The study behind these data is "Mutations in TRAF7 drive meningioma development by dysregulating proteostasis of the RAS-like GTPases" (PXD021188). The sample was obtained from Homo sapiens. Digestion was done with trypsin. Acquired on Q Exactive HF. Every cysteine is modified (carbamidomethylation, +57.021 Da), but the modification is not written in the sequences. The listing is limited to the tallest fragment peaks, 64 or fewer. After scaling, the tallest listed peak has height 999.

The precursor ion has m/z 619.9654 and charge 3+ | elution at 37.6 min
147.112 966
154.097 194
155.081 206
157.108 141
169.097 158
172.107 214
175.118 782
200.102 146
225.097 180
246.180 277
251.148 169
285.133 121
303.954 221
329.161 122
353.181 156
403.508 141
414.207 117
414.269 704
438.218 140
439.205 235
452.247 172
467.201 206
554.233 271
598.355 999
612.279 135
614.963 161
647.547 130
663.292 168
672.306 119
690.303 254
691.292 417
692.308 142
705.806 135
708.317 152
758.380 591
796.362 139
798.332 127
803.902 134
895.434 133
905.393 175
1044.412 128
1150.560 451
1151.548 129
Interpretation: QAFHSHPGTHCPSPAVK (prob. 0.99)
Molecular formula: C81H120N26O23S
Precursor mass error: +0.2 ppm
Backbone bonds with an ion: 8 of 16
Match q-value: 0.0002
Protein match: GTPase Era, mitochondrial (ERAL1, O75616)
Location: 268-284
Species: Homo sapiens
Measured neutral mass: 1856.874 Da
Order not shown by the fragments: Q1-A2, F3-H6, P7-T9, P12-S13, P14-A15
Peak labels: 147.112 y1 | 155.081 internal PG | 169.097 internal PA | 172.107 a2 | 200.102 b2 | 225.097 internal HS | 246.180 y2 | 285.133 internal FH | 329.161 b3-H2O | 353.181 internal PSPA | 414.269 y4 | 452.247 internal PSPAV | 467.201 b4-NH3 | 554.233 b5-NH3 | 598.355 y6 | 690.303 b6-H2O | 691.292 b6-NH3 | 708.317 b6 | 758.380 y7 | 798.332 b15-NH3²⁺ | 895.434 y8 | 1150.560 y11